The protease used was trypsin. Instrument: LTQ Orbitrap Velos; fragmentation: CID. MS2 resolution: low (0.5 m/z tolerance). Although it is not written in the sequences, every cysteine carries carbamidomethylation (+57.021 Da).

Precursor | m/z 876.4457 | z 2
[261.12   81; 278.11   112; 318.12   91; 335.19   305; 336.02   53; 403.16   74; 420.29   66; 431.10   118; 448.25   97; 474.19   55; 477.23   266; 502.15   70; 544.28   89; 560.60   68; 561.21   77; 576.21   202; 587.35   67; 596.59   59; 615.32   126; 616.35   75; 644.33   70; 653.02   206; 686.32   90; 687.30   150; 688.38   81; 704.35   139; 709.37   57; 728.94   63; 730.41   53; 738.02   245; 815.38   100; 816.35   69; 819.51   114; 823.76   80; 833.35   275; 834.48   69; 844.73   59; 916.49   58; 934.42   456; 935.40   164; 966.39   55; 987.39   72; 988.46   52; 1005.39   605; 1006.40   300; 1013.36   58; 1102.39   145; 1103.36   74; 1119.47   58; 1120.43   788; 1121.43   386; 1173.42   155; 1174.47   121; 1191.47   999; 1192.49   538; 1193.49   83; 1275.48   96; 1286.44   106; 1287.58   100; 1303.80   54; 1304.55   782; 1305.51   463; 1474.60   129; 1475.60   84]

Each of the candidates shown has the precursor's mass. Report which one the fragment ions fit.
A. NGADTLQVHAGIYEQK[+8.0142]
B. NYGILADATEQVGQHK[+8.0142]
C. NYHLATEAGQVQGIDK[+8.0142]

B
The number of matched b and y ions is 4 for A, 22 for B and 4 for C.

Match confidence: confident, 99%
Matched peaks:
- 477.23: y4
- 576.21: y5
- 704.35: y6
- 833.35: y7
- 934.42: y8
- 1005.39: y9
- 1120.43: y10
- 560.60: y10++
- 1191.47: y11
- 1304.55: y12
- 653.02: y12++
- 709.37: y13++
- 1474.60: y14
- 738.02: y14++
- 819.51: y15++
- 278.11: b2
- 335.19: b3
- 448.25: b4
- 561.21: b5
- 1275.48: b12
- 403.16: y3-NH3
- 686.32: y6-H2O
- 687.30: y6-NH3
- 815.38: y7-H2O
- 916.49: y8-H2O
- 987.39: y9-H2O
- 1102.39: y10-H2O
- 1173.42: y11-H2O
- 587.35: y11-H2O++
- 728.94: y14-H2O++
- 261.12: b2-NH3
- 318.12: b3-NH3
- 431.10: b4-NH3
- 544.28: b5-NH3
- 615.32: b6-NH3
- 688.38: y6-NH3 isotope
- 834.48: y7 isotope
- 935.40: y8 isotope
- 1006.40: y9 isotope
- 1121.43: y10 isotope
- 1192.49: y11 isotope
- 1305.51: y12 isotope
- 1475.60: y14 isotope